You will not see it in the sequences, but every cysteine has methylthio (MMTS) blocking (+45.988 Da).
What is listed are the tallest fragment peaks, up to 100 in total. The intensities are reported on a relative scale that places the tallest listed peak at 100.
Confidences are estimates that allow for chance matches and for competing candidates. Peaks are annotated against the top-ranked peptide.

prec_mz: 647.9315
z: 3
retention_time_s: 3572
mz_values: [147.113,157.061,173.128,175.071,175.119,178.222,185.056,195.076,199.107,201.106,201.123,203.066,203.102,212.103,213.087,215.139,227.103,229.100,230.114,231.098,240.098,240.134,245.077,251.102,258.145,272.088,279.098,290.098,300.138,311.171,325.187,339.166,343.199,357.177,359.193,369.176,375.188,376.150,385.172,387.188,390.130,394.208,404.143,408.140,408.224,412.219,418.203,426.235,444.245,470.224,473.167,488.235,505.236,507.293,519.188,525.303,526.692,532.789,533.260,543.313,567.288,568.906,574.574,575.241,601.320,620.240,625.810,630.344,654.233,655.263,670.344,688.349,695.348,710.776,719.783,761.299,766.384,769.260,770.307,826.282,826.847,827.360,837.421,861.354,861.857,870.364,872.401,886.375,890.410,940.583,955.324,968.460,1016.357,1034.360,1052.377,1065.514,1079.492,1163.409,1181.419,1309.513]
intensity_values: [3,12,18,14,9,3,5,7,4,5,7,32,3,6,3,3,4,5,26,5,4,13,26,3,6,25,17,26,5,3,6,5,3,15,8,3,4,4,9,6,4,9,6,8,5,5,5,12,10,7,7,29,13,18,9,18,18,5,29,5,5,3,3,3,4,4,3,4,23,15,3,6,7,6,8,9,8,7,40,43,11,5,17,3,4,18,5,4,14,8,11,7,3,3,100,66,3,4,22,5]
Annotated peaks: 175.119 (y1); 418.203 (y3); 505.236 (y4); 654.233 (y5); 769.260 (y6); 826.282 (y7); 955.324 (y8); 1052.377 (y9); 526.692 (y9^2+); 1181.419 (y10); 1309.513 (y11); 655.263 (y11^2+); 719.783 (y12^2+); 770.307 (y13^2+); 826.847 (y14^2+); 870.364 (y15^2+); 203.066 (b2); 290.098 (b3); 890.410 (b8); 1034.360 (y9-H2O); 1163.409 (y10-H2O); 761.299 (y13-H2O^2+); 861.354 (y15-H2O^2+); 861.857 (y15-NH3^2+); 185.056 (b2-H2O); 272.088 (b3-H2O); 385.172 (b4-H2O); 872.401 (b8-H2O); 175.071 (a2); 173.128 (SI-CO internal); 199.107 (EP-CO internal); 201.123 (SI internal); 203.102 (TE-CO internal); 213.087 (TE-H2O internal); 215.139 (IT internal); 227.103 (EP internal); 231.098 (TE internal); 240.134 (EK-H2O internal); 258.145 (EK internal); 359.193 (TEK internal); 369.176 (EKE-H2O internal); 387.188 (EKE internal); 488.235 (TEKE internal)
Best match: SDSITEKEPEGDCSQDR
Posterior probability: 0.99
Modifications: only the fixed ones | Precursor mass error: -0.1 ppm | Protein match: Nucleolar GTP-binding protein 2 (Gnl2, Q99LH1) | Species: Mus musculus | Neutral mass: 1940.773 Da
Another precursor seems to contribute: TQPMAAQAASYR (2+, m/z 647.81): 230.114 (b2); 567.288 (y5); 695.348 (y6); 766.384 (y7); 837.421 (y8); 968.460 (y9); 1065.514 (y10)

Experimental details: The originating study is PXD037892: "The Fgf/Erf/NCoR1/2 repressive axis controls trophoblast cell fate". Material from Mus musculus was analysed. Experimental condition: strain: TSGFP trophoblast stem cell line; material: trophoblast stem cells; genotype: Tbl1x-3xFlag overexpression; treatment: PD0325901; dose: 3 µM; extract: anti-FLAG co-immunoprecipitation of nuclear extract, on-bead digest; method: Orbitrap Fusion Lumos. The enzyme used for digestion was trypsin. Fragmentation method: HCD.